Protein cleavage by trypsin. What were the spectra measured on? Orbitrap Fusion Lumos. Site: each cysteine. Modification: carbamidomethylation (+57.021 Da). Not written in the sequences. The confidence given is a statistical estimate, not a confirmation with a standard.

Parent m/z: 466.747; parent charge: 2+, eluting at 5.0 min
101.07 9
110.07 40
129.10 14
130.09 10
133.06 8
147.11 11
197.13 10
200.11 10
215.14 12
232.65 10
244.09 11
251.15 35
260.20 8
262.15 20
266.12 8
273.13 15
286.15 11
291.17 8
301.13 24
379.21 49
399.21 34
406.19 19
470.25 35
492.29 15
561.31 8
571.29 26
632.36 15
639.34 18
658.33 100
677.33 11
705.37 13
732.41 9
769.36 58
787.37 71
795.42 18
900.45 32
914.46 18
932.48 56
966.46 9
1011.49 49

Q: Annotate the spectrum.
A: 147.11 y1, 260.20 y2, 632.36 y5, 795.42 y6, 301.13 b2, 129.10 y1-H2O, 130.09 y1-NH3, 769.36 b6-NH3, 273.13 a2, 932.48 parent, 110.07 imm(H)

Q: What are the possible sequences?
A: HYEKDIK
Reliability: high
Other possibilities: none
Probably mixed in: LHQLSGSDQLESTAHSR, 4+, precursor 467.23. Ions: 251.15 b2, 262.15 y2, 379.21 b3, 399.21 y3, 470.25 y4, 492.29 b4, 571.29 y5, 658.33 y6, 787.37 y7, 900.45 y8, 966.46 b9